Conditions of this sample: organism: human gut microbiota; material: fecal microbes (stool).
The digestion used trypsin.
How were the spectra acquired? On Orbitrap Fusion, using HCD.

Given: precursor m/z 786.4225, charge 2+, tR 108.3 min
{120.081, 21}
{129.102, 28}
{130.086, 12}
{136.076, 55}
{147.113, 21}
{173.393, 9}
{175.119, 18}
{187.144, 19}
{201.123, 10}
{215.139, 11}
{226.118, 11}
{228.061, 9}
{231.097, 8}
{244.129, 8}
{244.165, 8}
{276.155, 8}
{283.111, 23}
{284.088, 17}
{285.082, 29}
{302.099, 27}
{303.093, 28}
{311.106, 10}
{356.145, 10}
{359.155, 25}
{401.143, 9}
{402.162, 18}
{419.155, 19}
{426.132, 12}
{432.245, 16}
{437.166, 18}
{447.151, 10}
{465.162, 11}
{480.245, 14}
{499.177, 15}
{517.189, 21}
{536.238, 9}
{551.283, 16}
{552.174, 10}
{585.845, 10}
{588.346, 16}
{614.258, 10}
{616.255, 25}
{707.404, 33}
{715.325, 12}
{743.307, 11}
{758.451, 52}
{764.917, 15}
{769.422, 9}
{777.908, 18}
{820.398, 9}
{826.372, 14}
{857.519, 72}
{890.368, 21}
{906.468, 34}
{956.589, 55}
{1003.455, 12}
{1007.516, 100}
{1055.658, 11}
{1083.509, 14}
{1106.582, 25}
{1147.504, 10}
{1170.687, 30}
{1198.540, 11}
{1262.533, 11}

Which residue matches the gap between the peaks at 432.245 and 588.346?
The interval measures 156.101 and matches arginine (R), residue mass 156.101.

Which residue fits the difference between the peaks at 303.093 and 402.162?
The gap comes to 99.069. The residue that fits is valine (V), residue mass 99.068.

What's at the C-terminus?
K (lysine).

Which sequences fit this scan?
[+43.0058]-DSGVDVVVGLRPTSK
Certainty: 85%

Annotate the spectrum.
mz,ion
129.10,y1-H2O
130.09,y1-NH3
147.11,y1
226.12,SGV-H2O internal
228.06,b2-H2O
244.13,SGV internal
285.08,b3-H2O
303.09,b3
359.16,SGVD internal
402.16,b4
432.25,y4
499.18,b5-H2O
517.19,b5
585.85,y11++
588.35,y5
616.26,b6
707.40,y14++
715.33,b7
758.45,y7
777.91,prec-NH3++
857.52,y8
956.59,y9
1055.66,y10
1170.69,y11

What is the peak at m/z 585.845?
That peak, m/z 585.845, is y11++: the last 11 residues (DVVVGLRPTSK), charge 2+.